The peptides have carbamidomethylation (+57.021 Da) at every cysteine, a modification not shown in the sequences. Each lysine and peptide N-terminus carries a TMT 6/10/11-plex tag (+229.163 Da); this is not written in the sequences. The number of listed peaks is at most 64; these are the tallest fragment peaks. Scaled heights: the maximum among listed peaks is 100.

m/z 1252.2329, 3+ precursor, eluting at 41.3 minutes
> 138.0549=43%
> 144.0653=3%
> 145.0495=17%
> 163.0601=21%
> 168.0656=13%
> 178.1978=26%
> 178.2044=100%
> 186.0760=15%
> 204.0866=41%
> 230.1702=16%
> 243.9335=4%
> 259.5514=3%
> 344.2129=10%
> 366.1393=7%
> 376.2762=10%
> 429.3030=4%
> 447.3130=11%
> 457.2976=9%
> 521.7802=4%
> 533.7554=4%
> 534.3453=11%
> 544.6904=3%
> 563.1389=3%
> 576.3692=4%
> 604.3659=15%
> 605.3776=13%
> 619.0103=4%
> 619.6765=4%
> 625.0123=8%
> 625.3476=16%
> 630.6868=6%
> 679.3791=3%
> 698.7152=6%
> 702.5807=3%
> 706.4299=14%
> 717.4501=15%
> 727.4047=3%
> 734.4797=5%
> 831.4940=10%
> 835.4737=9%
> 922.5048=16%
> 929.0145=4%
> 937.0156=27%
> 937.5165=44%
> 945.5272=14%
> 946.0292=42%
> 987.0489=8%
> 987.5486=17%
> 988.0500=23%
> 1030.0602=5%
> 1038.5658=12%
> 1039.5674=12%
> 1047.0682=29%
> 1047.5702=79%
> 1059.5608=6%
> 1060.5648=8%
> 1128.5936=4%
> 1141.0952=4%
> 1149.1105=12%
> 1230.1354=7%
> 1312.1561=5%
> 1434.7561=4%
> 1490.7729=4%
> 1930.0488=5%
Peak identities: ox HexNAc fragment 138.0549, ox HexNAc 204.0866, Y1²⁺ 1047.0682, y7 922.5048, cleaved tag 230.1702, b4 717.4501, b3 604.3659, ox HexNAc-H2O 186.0760, Y0²⁺ 945.5272, y5 706.4299, ox HexNAc-2H2O 168.0656, y4 605.3776, b7-NH3 M+1 1039.5674, b7-NH3 1038.5658, y3 534.3453, y2 447.3130, y1 376.2762, b5 831.4940, b1 344.2129, b2 457.2976, y6 835.4737, ox HexHexNAc 366.1393, Y0³⁺ 630.6868, y8 1059.5608, a2 429.3030, a3 576.3692, ox HexNAc fragment 144.0653
Possible peptides:
#1 NLFLN(HexNAc2Hex9)HSETASAK (90%)
Modifications: an N-glycan of composition HexNAc2Hex9 on N5
Calculated mass: 3753.6754 Da
Intensity explained: 41%
Backbone bonds with an ion: 12 of 12
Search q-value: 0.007
Protein's organism: Mus musculus

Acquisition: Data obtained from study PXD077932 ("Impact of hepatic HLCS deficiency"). Species of origin: Mus musculus. The sample: run type: fraction series; material: liver; genotype: Hlcs floxed; time: 24 h fasted; tmt mix: eGFP-injected control and iCre-injected Hlcs liver knockout; fraction: 7. Cleaved with trypsin. MS2 spectra: HCD, acquired on Orbitrap Fusion Lumos.